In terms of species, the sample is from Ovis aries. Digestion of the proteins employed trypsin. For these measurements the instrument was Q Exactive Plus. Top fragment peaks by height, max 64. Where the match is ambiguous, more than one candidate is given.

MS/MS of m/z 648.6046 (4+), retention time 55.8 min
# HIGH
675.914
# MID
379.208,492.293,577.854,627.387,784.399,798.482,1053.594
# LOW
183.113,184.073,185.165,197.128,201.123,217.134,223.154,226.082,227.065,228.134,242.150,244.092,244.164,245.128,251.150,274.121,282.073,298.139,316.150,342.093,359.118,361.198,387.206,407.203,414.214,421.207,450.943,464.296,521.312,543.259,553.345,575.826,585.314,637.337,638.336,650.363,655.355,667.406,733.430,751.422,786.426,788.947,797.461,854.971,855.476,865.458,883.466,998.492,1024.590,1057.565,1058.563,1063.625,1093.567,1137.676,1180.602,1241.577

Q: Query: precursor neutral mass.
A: 2590.389 Da, calculated as (m/z − 1.00728) × 4.

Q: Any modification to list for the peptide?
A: Modifications to report: none.

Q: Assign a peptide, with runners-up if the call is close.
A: LQHLYEVDQDPVLSRPVTVNLR
Reliability: very high, 99%

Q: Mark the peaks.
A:
mz,ion
798.482,y7
521.312,y9++ +SR
577.854,y10++ +L
627.387,y11++ +V
675.914,y12++ +P
450.943,y12+++
733.430,y13++ +D
797.461,y14++ +Q
854.971,y15++ +D
242.150,b2 +LQ
379.208,b3 +H
492.293,b4 +L
655.355,b5 +Y
784.399,b6 +E
883.466,b7 +V
998.492,b8 +D
1241.577,b10 +QD
1024.590,y9-NH3
1137.676,y10-NH3
667.406,y12-NH3++
788.947,y14-NH3++
361.198,b3-H2O
865.458,b7-H2O
464.296,a4
855.476,a7
183.113,internal-LS-H2O
197.128,internal-PV
201.123,internal-LS
223.154,internal-HL-CO
228.134,internal-NL
244.092,internal-DQ
251.150,internal-HL
359.118,internal-DQD
414.214,internal-HLY
543.259,internal-HLYE
553.345,internal-PVLSR

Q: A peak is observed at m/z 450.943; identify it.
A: m/z 450.943 corresponds to y12+++, i.e. the last 12 residues (PVLSRPVTVNLR), charge 3+.

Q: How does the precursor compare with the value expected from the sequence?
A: Since the calculated m/z is 648.6040, the error works out to +1.0 ppm.

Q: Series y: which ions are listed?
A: y7, y9, y10, y11, y12, y13, y14 and y15.